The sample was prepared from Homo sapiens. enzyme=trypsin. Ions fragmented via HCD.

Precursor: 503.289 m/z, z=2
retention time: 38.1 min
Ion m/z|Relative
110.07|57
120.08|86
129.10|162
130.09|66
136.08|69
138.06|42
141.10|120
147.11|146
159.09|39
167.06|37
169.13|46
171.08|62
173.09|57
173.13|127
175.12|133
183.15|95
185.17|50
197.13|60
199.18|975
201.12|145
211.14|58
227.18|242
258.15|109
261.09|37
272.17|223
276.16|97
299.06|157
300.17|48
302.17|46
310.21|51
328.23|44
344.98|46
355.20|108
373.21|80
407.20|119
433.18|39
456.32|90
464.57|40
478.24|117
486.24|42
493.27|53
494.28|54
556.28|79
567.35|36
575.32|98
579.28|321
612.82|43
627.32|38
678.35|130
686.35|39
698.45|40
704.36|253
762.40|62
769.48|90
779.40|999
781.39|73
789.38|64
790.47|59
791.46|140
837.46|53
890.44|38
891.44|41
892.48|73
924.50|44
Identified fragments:
m/z 147.11: y1 +K
m/z 276.16: y2 +E
m/z 407.20: y3 +M
m/z 478.24: y4 +A
m/z 579.28: y5 +T
m/z 678.35: y6 +V
m/z 779.40: y7 +T
m/z 892.48: y8 +I
m/z 227.18: b2 +LI
m/z 328.23: b3 +T
m/z 129.10: y1-H2O
m/z 130.09: y1-NH3
m/z 258.15: y2-H2O
m/z 310.21: b3-H2O
m/z 199.18: a2
m/z 494.28: precursor-H2O++
m/z 173.09: TA internal
m/z 173.13: TV-CO internal
m/z 201.12: TV internal
m/z 261.09: ME internal
m/z 302.17: TVT internal
m/z 373.21: TVTA internal
m/z 433.18: TAME internal
Call: LITVTAMEK (prob. 99%)
Theoretical neutral mass: 1004.5576 Da; Matched intensity: 58%; Cleavages seen: 8 of 8; Source protein: GATOR1 complex protein NPRL2 (NPRL2, Q8WTW4); Protein positions: 54-62; Taxon: Homo sapiens; Measured neutral mass: 1004.563 Da